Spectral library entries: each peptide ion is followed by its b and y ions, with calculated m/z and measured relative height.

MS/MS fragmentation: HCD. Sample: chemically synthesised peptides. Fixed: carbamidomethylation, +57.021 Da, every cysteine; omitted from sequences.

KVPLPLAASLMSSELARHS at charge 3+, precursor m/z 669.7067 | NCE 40
886.4377 = 100 (y8)
1017.4782 = 75 (y9)
243.1088 = 45 (y2)
1217.5942 = 45 (y11)
583.3311 = 40 (y5)
799.4057 = 40 (y7)
470.2470 = 35 (y4)
106.0499 = 30 (y1)
228.1707 = 30 (b2)
1288.6315 = 30 (y12)
1359.6686 = 30 (y13)
712.3737 = 25 (y6)
785.4063 = 25 (y15^2)
1130.5623 = 25 (y10)
438.3075 = 20 (b4)
325.2234 = 15 (b3)
399.2099 = 15 (y3)
509.2427 = 15 (y9^2)
680.3379 = 15 (y13^2)
360.2444 = 10 (b7^2)
648.4443 = 10 (b6)

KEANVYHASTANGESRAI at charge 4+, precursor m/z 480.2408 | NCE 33
446.2722 = 100 (y4)
632.3362 = 24 (y6)
421.7114 = 20 (b7^2)
457.2299 = 17 (b8^2)
500.7460 = 14 (b9^2)
575.3148 = 14 (y5)
551.2698 = 11 (b10^2)
672.3206 = 10 (b13^2)
586.7884 = 8 (b11^2)
359.2401 = 7 (y3)
705.3566 = 7 (b6)
132.1019 = 5 (y1)
443.2249 = 5 (b4)
746.3792 = 4 (y7)
842.4155 = 4 (b7)
203.1390 = 3 (y2)
223.6397 = 2 (y4^2)
258.1448 = 2 (b2)
329.1819 = 2 (b3)
643.8098 = 2 (b12^2)
913.4526 = 2 (b8)

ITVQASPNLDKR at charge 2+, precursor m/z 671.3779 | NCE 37
303.2139 = 100 (y2)
900.4897 = 75 (y8)
742.4206 = 58 (y6)
829.4526 = 56 (y7)
1028.5483 = 39 (y9)
175.1190 = 28 (y1)
215.1390 = 28 (b2)
1127.6167 = 17 (y10)
371.7140 = 8 (y6^2)
415.2299 = 5 (y7^2)
418.2408 = 5 (y3)
514.7778 = 4 (y9^2)
1228.6644 = 4 (y11)
442.2660 = 3 (b4)
531.3250 = 3 (y4)
564.3120 = 3 (y10^2)
645.3679 = 3 (y5)
811.4308 = 3 (b8)
450.7485 = 2 (y8^2)
513.3031 = 2 (b5)
614.8359 = 2 (y11^2)
314.2074 = 1 (b3)

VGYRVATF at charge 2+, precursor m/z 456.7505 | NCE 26
813.4254 = 100 (y7)
747.4148 = 75 (b7)
166.0863 = 67 (y1)
646.3671 = 62 (b6)
267.1339 = 40 (y2)
756.4039 = 37 (y6)
157.0972 = 14 (b2)
374.2110 = 9 (b7^2)
476.2616 = 9 (b4)
575.3300 = 9 (b5)
593.3406 = 8 (y5)
323.6872 = 4 (b6^2)
320.1605 = 2 (b3)
338.1711 = 1 (y3)

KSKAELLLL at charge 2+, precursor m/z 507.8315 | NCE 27
770.4771 = 100 (b7)
442.2842 = 60 (b8^2)
385.7422 = 48 (b7^2)
245.1860 = 47 (y2)
883.5612 = 26 (b8)
657.3930 = 24 (b6)
132.1019 = 19 (y1)
544.3090 = 6 (b5)
886.5608 = 6 (y8)
329.2001 = 4 (b6^2)
344.2292 = 3 (b3)
358.2700 = 2 (y3)
415.2664 = 2 (b4)
216.1343 = 1 (b2)
799.5287 = 1 (y7)

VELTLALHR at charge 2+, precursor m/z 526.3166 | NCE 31
229.1183 = 100 (b2)
823.5148 = 81 (y7)
710.4308 = 78 (y6)
496.2990 = 54 (y4)
609.3831 = 49 (y5)
412.2610 = 37 (y7^2)
425.2619 = 23 (y3)
175.1190 = 21 (y1)
952.5574 = 16 (y8)
342.2024 = 14 (b3)
476.7823 = 14 (y8^2)
312.1779 = 13 (y2)
443.2500 = 11 (b4)
355.7190 = 10 (y6^2)
305.1952 = 5 (y5^2)
439.2607 = 2 (b8^2)
556.3341 = 2 (b5)
627.3712 = 2 (b6)

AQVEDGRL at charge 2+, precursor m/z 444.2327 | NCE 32
688.3624 = 100 (y6)
200.1030 = 55 (b2)
589.2940 = 48 (y5)
345.2245 = 41 (y3)
460.2514 = 22 (y4)
132.1019 = 3 (y1)
299.1714 = 3 (b3)
288.2030 = 1 (y2)

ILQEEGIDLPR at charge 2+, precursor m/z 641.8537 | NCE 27
928.4734 = 100 (y8)
1056.5320 = 82 (y9)
670.3882 = 74 (y6)
528.7697 = 71 (y9^2)
799.4308 = 54 (y7)
500.2827 = 53 (y4)
227.1754 = 50 (b2)
272.1717 = 39 (y2)
585.3117 = 31 (y10^2)
355.2340 = 30 (b3)
385.2558 = 28 (y3)
484.2766 = 14 (b4)
1169.6161 = 10 (y10)
898.4517 = 7 (b8)
783.4247 = 5 (b7)
175.1190 = 4 (y1)
1011.5357 = 4 (b9)
400.2191 = 3 (y7^2)

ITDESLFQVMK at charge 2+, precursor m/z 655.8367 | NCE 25
1096.5343 = 100 (y9)
215.1390 = 55 (b2)
1197.5820 = 53 (y10)
852.4648 = 41 (y7)
652.3487 = 35 (y5)
981.5074 = 22 (y8)
765.4327 = 18 (y6)
147.1128 = 17 (y1)
278.1533 = 17 (y2)
505.2803 = 13 (y4)
377.2217 = 12 (y3)
330.1660 = 11 (b3)
459.2086 = 9 (b4)
546.2406 = 9 (b5)
599.2946 = 8 (y10^2)
659.3246 = 4 (b6)
548.7708 = 3 (y9^2)
1033.5200 = 3 (b9)
806.3931 = 2 (b7)
934.4517 = 2 (b8)
1164.5605 = 2 (b10)

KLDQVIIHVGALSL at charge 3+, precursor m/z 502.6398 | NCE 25
687.9088 = 100 (b13^2)
644.3928 = 92 (b12^2)
587.8508 = 68 (b11^2)
132.1019 = 53 (y1)
219.1339 = 48 (y2)
552.3322 = 8 (b10^2)
474.2873 = 7 (b8^2)
523.8215 = 7 (b9^2)
584.3402 = 4 (b5)
405.2476 = 3 (y8^2)
810.5084 = 3 (b7)
357.2133 = 2 (b3)
697.4243 = 2 (b6)
809.4880 = 2 (y8)
947.5673 = 2 (b8)
485.2718 = 1 (b4)

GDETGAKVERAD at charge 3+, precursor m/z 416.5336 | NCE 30
473.7513 = 100 (y9^2)
589.2940 = 74 (y5)
423.2274 = 66 (y8^2)
538.2725 = 47 (y10^2)
490.2256 = 45 (y4)
173.0557 = 39 (b2)
359.1981 = 31 (y6^2)
717.3890 = 26 (y6)
134.0448 = 19 (y1)
394.7167 = 18 (y7^2)
845.4476 = 12 (y8)
361.1830 = 10 (y3)
595.7860 = 9 (y11^2)
788.4261 = 7 (y7)
302.0983 = 5 (b3)
205.0819 = 4 (y2)
295.1506 = 3 (y5^2)
946.4952 = 2 (y9)